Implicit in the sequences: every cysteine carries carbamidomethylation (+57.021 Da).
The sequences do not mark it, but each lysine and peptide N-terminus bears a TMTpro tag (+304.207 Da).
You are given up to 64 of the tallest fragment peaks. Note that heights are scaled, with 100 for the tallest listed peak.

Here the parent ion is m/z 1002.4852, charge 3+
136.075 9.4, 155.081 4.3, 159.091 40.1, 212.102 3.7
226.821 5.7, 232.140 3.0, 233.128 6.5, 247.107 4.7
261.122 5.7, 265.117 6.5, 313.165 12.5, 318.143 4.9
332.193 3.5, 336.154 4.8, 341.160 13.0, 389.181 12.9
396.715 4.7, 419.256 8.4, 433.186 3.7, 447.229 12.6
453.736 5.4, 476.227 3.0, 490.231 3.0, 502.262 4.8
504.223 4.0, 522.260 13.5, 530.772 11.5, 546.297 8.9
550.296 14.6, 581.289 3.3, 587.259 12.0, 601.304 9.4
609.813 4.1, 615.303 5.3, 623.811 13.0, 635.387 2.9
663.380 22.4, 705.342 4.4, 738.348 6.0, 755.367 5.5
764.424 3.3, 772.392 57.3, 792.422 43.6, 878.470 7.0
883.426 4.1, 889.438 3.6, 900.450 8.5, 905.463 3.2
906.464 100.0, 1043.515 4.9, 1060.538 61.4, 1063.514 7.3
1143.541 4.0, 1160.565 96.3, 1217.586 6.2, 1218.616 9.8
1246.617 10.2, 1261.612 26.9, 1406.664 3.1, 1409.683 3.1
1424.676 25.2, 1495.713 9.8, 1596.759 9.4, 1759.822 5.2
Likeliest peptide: NMLENPGWYTAYTPYQPEVSQGR
ID confidence: 0.99
Molecular formula: C129[13C]7H198N32[15N]2O41S; Calculated monoisotopic mass: 3004.4350 Da; Precursor mass error: -0.4 ppm; Order taken from the database: P6-G7, P17-E18, S20-Q21, G22-R23
Matched peaks:
136.075 9.4 "Imm-Y", 155.081 4.3 "PG internal", 159.091 40.1 "Imm-W", 212.102 3.7 "NP internal"
226.821 5.7 "?", 232.140 3.0 "y2", 233.128 6.5 "PY-CO internal", 247.107 4.7 "YT-H2O internal"
261.122 5.7 "PY internal", 265.117 6.5 "YT internal", 313.165 12.5 "?", 318.143 4.9 "YTA-H2O internal"
332.193 3.5 "?", 336.154 4.8 "YTA internal", 341.160 13.0 "PGW internal", 389.181 12.9 "PYQ internal"
396.715 4.7 "?", 419.256 8.4 "b1", 433.186 3.7 "?", 447.229 12.6 "y4"
453.736 5.4 "?", 476.227 3.0 "?", 490.231 3.0 "TPYQ internal", 502.262 4.8 "?"
504.223 4.0 "PGWY internal", 522.260 13.5 "?", 530.772 11.5 "?", 546.297 8.9 "y5"
550.296 14.6 "b2", 581.289 3.3 "?", 587.259 12.0 "?", 601.304 9.4 "?"
609.813 4.1 "?", 615.303 5.3 "?", 623.811 13.0 "?", 635.387 2.9 "a3"
663.380 22.4 "b3", 705.342 4.4 "?", 738.348 6.0 "?", 755.367 5.5 "y7-NH3"
764.424 3.3 "a4", 772.392 57.3 "y7", 792.422 43.6 "b4", 878.470 7.0 "a5"
883.426 4.1 "y8-NH3", 889.438 3.6 "b5-NH3", 900.450 8.5 "y8", 905.463 3.2 "?"
906.464 100.0 "b5", 1043.515 4.9 "b7-NH3", 1060.538 61.4 "b7", 1063.514 7.3 "y9"
1143.541 4.0 "y10-NH3", 1160.565 96.3 "y10", 1217.586 6.2 "?", 1218.616 9.8 "a8"
1246.617 10.2 "b8", 1261.612 26.9 "y11", 1406.664 3.1 "y12-H2O", 1409.683 3.1 "b9"
1424.676 25.2 "y12", 1495.713 9.8 "y13", 1596.759 9.4 "y14", 1759.822 5.2 "y15"

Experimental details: Proteolysis was carried out with trypsin. What were the spectra measured on? Orbitrap Fusion Lumos.